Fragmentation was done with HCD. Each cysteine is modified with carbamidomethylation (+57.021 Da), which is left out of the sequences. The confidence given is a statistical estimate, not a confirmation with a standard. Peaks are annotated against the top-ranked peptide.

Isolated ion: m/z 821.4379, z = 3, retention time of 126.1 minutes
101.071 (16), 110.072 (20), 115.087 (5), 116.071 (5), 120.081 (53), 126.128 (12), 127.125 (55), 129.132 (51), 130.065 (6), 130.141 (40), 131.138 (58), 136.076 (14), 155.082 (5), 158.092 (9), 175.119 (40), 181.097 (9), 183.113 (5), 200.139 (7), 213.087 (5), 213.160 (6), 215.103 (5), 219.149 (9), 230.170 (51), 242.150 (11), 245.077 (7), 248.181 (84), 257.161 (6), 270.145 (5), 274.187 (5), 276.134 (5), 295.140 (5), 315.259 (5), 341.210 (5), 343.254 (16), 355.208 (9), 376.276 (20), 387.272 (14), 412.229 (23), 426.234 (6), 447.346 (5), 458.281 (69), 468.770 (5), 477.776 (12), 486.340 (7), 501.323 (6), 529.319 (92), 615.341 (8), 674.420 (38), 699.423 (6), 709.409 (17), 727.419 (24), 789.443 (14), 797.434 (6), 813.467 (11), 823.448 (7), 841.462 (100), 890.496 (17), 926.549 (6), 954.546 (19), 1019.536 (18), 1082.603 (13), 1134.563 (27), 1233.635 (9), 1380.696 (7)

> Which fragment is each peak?
175.119: y1
274.187: y2
387.272: y3
486.340: y4
674.420: y6
789.443: y7
890.496: y8
1019.536: y9
1134.563: y10
1233.635: y11
1380.696: y12
158.092: y1-17
257.161: y2-17
270.145: internal APT
426.234: internal PTNL
101.071: imm(Q)
120.081: imm(F)

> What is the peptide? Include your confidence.
TKLDAPTNLQFVN[Deamidated]ETDSTVLVR
Assignment confidence: 0.99
Next best: -

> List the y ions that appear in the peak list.
y1, y2, y3, y4, y6, y7, y8, y9, y10, y11 and y12.

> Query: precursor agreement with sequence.
The theoretical m/z is 821.4306, which gives an error of +8.9 ppm.

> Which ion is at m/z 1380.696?
The peak at m/z 1380.696 belongs to y12, i.e. the last 12 residues (FVNETDSTVLVR), charge 1+.

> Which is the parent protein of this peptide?
Fibronectin (FN1, P02751), residues 995 to 1016.